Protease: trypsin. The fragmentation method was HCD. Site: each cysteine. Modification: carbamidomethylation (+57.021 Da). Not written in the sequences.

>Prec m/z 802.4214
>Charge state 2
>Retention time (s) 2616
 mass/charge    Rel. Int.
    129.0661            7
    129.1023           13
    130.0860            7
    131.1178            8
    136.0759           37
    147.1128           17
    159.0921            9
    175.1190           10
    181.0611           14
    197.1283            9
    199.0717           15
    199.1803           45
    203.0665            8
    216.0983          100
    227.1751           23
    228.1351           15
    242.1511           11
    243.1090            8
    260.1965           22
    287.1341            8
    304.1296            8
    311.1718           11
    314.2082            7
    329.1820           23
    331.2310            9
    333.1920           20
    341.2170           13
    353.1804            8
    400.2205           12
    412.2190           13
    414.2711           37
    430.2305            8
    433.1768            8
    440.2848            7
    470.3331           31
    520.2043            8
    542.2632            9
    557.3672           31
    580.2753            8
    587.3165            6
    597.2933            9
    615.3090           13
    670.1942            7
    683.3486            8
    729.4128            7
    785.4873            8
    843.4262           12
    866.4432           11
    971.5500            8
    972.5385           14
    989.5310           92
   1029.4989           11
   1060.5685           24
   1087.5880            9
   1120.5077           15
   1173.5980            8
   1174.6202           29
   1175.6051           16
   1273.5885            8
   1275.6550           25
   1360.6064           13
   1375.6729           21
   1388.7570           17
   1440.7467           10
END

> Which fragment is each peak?
147.1128 -> y1 +K; 260.1965 -> y2 +L; 470.3331 -> y4 +PL; 557.3672 -> y5 +S; 729.4128 -> y7 +GD; 989.5310 -> y9 +PY; 1060.5685 -> y10 +A; 1174.6202 -> y11 +N; 1275.6550 -> y12 +T; 1388.7570 -> y13 +L; 216.0983 -> b2 +SQ; 329.1820 -> b3 +L; 430.2305 -> b4 +T; 615.3090 -> b6 +NA; 129.1023 -> y1-H2O; 130.0860 -> y1-NH3; 199.0717 -> b2-NH3; 311.1718 -> b3-H2O; 412.2190 -> b4-H2O; 597.2933 -> b6-H2O; 587.3165 -> a6; 199.1803 -> internal LL-CO; 203.0665 -> internal DS; 227.1751 -> internal LL; 242.1511 -> internal QL; 287.1341 -> internal TNA; 400.2205 -> internal LTNA; 520.2043 -> internal PYGDS; 136.0759 -> Imm-Y

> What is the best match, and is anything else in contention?
SQLTNAPYGDSPLLK
Chance of being right: 99%

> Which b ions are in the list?
b2, b3, b4 and b6.

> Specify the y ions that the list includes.
y1, y2, y4, y5, y7, y9, y10, y11, y12 and y13.

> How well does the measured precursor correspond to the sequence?
The calculated value is m/z 802.4199, and the resulting error is +1.8 ppm.

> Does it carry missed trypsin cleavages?
None present.